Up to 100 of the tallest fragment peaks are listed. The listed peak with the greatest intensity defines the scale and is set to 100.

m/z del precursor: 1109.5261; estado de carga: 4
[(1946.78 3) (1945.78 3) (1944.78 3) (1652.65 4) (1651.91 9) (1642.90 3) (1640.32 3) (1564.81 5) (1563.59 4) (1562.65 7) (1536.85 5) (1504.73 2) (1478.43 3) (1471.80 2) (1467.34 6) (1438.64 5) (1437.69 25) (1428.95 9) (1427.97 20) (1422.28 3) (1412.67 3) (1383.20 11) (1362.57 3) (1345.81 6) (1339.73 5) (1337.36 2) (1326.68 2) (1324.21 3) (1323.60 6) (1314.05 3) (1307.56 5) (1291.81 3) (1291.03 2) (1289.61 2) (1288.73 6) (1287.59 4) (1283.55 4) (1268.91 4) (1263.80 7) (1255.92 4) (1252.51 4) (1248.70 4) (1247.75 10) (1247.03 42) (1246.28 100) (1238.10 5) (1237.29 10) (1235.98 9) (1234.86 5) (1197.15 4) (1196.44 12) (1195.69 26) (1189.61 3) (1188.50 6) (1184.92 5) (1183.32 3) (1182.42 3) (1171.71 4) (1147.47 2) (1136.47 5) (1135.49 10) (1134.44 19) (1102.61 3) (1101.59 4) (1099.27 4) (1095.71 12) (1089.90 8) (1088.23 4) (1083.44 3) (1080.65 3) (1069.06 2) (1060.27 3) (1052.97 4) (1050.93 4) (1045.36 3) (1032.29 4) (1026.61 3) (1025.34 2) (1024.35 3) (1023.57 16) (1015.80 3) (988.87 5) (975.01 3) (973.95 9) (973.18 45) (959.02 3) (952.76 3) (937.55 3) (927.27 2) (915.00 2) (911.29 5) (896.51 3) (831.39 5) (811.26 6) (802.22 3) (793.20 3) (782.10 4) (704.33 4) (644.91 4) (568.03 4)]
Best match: (+229.16)-SQDC(+125.05)EALGESEWDLDK(+229.16)TPGC(+125.05)PTTEPSDTAFLLDR - 90%
Modifications: a TMT 6/10/11-plex tag on the N-terminus, N-ethylmaleimide on C4, a TMT 6/10/11-plex tag on K16 and N-ethylmaleimide on C20; Cleavages seen: 5 of 33; Organism: Mus musculus; Precursor neutral mass: 4434.075 Da; Stretches of unproven order: S1-E9, S10-K16, P18-C20, P21-E24, P25-R34
Labelled peaks: y10 1134.44, y14 1562.65, y17 1944.78, y17^2 973.18, y18^2 1023.57, b9 1287.59, b16^2 1195.69, b17^2 1246.28, b7-H2O 1083.44, b17-H2O^2 1237.29, b20-H2O^2 1427.97, y10 M+1 1135.49, y14 M+1 1563.59, y17 M+1 1945.78

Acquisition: Organism: Mus musculus. Cleaved with trypsin. Tandem mass spectra were obtained on LTQ Orbitrap Velos by means of CID fragmentation. The fragment scans are low resolution (about ±0.5 m/z).